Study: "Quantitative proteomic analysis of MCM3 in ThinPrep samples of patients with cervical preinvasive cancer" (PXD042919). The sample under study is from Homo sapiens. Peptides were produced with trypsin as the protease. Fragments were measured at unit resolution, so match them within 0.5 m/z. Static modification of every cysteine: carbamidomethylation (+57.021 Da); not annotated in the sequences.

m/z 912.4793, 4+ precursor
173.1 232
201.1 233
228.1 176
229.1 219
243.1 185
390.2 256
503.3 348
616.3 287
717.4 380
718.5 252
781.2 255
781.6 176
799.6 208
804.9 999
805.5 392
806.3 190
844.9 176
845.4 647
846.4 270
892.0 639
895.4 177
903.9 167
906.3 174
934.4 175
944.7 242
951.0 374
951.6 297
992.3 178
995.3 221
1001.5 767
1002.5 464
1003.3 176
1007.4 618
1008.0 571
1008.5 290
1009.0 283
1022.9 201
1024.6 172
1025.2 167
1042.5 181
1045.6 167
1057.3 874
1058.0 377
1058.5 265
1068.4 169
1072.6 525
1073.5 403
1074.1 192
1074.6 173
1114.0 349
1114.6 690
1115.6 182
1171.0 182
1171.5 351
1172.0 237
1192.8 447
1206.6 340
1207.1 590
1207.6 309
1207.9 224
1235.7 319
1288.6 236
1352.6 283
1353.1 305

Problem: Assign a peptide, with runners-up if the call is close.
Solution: SLFEQVDREQQGRLDVLVNNAYAGVQTILNTR [99%]

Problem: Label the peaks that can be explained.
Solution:
a2 173.1
b2 201.1
y3 390.2
y4 503.3
y5 616.3
y6 717.4
b20^3 781.2
b21^3 804.9
y7 845.4
y7 13C 846.4
y8 944.7
b16^2 951.0
y9 1001.5
y9 13C 1002.5
b17^2 1007.4
b18^2 1057.3
y10 1072.6
y10 13C 1073.5
b19^2 1114.6
b20^2 1171.5
b21^2 1207.1
y11 1235.7
b22^2 or y12-H2O 1288.6
b24^2 1352.6

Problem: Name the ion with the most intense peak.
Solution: The identity of the m/z 804.9 peak is b21^3: the first 21 residues (SLFEQVDREQQGRLDVLVNNA), charge 3+.